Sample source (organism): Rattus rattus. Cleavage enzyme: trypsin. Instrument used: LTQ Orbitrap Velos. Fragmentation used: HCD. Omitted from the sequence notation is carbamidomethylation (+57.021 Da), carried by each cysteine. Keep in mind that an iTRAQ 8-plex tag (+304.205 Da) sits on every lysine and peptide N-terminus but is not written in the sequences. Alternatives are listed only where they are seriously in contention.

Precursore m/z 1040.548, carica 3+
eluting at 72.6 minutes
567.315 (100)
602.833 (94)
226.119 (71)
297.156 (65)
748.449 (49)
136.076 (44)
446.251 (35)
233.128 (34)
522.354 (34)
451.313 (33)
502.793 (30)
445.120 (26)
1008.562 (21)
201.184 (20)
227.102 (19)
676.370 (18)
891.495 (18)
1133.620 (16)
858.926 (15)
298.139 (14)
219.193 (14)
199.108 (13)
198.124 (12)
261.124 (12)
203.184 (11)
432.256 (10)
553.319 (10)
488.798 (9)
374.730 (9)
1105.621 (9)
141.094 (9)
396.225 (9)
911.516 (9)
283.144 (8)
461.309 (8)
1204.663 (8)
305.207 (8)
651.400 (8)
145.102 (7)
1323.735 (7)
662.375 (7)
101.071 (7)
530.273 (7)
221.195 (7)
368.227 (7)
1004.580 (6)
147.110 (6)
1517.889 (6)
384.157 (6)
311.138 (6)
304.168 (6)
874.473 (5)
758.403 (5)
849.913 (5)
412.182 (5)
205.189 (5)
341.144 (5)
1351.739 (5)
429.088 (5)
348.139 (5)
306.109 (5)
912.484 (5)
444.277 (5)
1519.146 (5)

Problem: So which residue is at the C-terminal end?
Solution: Residue: lysine (K).

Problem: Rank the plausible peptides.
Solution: RGPFELEAFYSDPQAVPYPEAK
ID confidence: secure, 99%

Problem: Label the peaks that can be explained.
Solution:
  101.071 immonium Q
  136.076 immonium Y
  198.124 int. PQ-CO
  199.108 int. PE-CO
  226.119 int. PQ
  227.102 int. PE
  233.128 int. PY-CO
  261.124 int. PY
  283.144 int. FY-CO
  297.156 int. PQA
  298.139 int. PEA
  305.207 tag ion
  311.138 int. FY
  341.144 int. DPQ
  374.730 y4 2+
  396.225 int. PQAV
  412.182 int. DPQA
  446.251 b5 2+
  451.313 y1
  461.309 b1
  502.793 b6 2+
  522.354 y2
  567.315 b7 2+
  602.833 b8 2+
  651.400 y3
  676.370 b9 2+
  748.449 y4
  849.913 b12-H2O 2+
  858.926 b12 2+
  874.473 b5-NH3
  891.495 b5
  911.516 y5
  1004.580 b6
  1008.562 y6
  1105.621 a7
  1133.620 b7
  1204.663 b8
  1323.735 a9
  1351.739 b9

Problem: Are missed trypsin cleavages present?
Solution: Number missed: 1, directly after R1.